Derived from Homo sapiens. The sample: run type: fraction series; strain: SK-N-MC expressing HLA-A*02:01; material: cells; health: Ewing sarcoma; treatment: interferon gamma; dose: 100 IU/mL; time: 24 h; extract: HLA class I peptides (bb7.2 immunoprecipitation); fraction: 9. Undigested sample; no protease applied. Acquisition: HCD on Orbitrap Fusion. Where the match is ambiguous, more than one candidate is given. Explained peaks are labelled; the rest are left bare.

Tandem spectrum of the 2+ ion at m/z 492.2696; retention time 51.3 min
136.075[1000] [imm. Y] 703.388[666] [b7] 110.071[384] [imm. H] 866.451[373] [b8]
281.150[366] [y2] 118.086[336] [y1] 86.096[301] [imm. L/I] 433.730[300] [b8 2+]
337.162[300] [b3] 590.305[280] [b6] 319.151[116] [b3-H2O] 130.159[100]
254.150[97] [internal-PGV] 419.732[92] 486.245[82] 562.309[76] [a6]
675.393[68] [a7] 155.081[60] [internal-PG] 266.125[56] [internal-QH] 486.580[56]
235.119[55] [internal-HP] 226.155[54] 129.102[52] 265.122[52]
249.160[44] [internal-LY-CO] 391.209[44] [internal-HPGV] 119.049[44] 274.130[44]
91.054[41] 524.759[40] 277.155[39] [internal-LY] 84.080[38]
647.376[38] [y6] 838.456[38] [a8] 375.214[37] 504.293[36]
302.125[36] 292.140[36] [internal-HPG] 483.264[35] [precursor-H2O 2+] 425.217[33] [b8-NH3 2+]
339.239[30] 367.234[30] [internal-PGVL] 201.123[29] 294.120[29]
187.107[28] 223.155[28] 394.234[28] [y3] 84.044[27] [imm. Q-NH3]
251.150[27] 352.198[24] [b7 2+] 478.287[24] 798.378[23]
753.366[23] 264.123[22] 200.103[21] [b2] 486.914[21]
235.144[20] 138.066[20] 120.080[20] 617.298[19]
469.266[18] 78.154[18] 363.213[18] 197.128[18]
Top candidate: AQHPGVLYV, 99%
Modifications: none; Precursor mass error: +1.0 ppm; Matched intensity: 81%; Cleavages seen: 5 of 8; Protein: Bifunctional peptidase and (3S)-lysyl hydroxylase JMJD7 (JMJD7, P0C870); Residues whose order the peaks leave open: A1-Q2, P4-V6